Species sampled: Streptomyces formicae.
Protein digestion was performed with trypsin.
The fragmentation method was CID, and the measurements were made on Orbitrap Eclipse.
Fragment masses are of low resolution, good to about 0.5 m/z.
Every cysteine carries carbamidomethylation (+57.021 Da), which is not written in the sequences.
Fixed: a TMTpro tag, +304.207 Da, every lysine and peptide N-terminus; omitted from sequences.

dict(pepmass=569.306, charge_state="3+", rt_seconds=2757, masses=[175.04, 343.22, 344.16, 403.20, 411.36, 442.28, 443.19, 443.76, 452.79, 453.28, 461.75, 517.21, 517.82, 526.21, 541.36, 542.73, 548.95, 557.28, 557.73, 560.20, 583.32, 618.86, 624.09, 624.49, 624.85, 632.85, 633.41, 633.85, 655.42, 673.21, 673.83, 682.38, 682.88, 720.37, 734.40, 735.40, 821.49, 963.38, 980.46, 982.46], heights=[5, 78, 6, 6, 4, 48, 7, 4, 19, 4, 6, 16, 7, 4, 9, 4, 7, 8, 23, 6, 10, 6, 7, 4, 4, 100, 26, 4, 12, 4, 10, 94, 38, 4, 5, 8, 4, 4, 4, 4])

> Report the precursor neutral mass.
A neutral mass of 1704.896 Da follows from (m/z − 1.00728) × 3.

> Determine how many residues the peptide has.
It has 14 residues.

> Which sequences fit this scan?
AASADTTENVVPAR
Assignment confidence: confident, 99%

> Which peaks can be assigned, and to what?
175.04 is y1; 343.22 is y3; 442.28 is y4; 541.36 is y5; 655.42 is y6; 720.37 is b5; 821.49 is b6; 461.75 is b7^2+; 526.21 is b8^2+; 583.32 is b9^2+; 632.85 is b10^2+; 682.38 is b11^2+; 452.79 is b7-18^2+; 517.21 is b8-18^2+ or b3-17; 673.83 is b11-18^2+ or b11-17^2+

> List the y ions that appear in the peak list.
y1, y3, y4, y5 and y6.

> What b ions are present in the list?
b5, b6, b7, b8, b9, b10 and b11.